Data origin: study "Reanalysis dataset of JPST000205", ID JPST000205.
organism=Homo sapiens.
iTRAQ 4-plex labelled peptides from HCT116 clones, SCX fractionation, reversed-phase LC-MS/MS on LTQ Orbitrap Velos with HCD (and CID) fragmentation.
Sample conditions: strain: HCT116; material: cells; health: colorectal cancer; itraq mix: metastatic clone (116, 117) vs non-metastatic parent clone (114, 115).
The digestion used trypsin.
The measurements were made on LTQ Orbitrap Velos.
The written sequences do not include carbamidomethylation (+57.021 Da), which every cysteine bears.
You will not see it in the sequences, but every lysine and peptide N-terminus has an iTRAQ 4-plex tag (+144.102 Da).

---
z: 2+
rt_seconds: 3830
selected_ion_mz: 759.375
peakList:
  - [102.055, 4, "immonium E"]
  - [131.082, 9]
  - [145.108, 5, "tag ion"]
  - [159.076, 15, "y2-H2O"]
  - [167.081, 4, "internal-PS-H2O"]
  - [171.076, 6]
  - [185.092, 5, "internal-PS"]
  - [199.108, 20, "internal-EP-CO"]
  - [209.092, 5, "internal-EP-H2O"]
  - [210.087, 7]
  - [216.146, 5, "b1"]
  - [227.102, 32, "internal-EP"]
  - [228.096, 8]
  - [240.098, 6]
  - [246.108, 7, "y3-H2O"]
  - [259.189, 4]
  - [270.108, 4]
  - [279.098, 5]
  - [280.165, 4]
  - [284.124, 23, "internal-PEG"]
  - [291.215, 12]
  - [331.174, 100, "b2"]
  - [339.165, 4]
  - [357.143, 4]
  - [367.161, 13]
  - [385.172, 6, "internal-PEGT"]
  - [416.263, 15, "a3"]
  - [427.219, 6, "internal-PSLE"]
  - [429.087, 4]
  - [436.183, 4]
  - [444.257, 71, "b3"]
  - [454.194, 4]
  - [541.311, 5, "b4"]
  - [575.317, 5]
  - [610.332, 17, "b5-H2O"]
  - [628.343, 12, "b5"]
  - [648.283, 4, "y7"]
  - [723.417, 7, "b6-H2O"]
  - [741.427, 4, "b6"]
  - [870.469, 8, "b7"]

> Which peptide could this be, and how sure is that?
- ADIPSLEPEGTSAS: 99%